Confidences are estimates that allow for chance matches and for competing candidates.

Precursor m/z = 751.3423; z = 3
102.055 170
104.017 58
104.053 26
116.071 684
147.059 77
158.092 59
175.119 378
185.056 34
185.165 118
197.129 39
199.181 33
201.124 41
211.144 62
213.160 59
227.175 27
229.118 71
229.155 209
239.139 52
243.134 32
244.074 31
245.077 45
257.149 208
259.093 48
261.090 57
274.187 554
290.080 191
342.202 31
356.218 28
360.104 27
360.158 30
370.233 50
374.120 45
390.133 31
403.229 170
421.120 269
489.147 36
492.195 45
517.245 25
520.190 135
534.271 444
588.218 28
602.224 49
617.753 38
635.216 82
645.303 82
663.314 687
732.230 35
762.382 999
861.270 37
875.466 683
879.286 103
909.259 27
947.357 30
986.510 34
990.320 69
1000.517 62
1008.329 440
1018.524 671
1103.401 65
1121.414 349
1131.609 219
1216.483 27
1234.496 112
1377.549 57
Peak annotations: y6 762.382, y5 663.314, y7 875.466, y8 1018.524, y2 274.187, y4 534.271, b8 1008.329, y1 175.119, b9 1121.414, b3 421.120, y9 1131.609, LE[+14.0157]-CO internal 229.155, LE[+14.0157] internal 257.149, b2 290.080, y3 403.229, immonium E 102.055, b4 520.190, LV-CO internal 185.165, b10 1234.496, b7 879.286, b5 635.216, y5-H2O 645.303, a1 147.059, VE internal 229.118, b8-H2O 990.320, b9-H2O 1103.401, y8-H2O 1000.517, y1-NH3 158.092, LV internal 213.160, b11 1377.549, EM internal 261.090, LE[+14.0157]-H2O internal 239.139, LLE[+14.0157] internal 370.233, EE internal 259.093, DE internal 245.077, DEE internal 374.120, a4 492.195, VE-CO internal 201.124, b7-H2O 861.270, DDEE internal 489.147, b6-H2O 732.230, LL-CO internal 199.181, EL internal 243.134, LVE internal 342.202, EME internal 390.133, VEM internal 360.158, ELL internal 356.218, DDE internal 360.104, LL internal 227.175, b10-H2O 1216.483, immonium M 104.053, y4-NH3 517.245
Possible sequences:
- C[+71.0371]DMVDDEELLE[+14.0157]LVEMEVR (40%)

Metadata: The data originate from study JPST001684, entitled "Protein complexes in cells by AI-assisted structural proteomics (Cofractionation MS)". The sample analysed here came from Bacillus subtilis subsp. subtilis str. 168. Experimental condition: strain: 168. The proteins had been digested by trypsin. Acquisition was done on Q Exactive.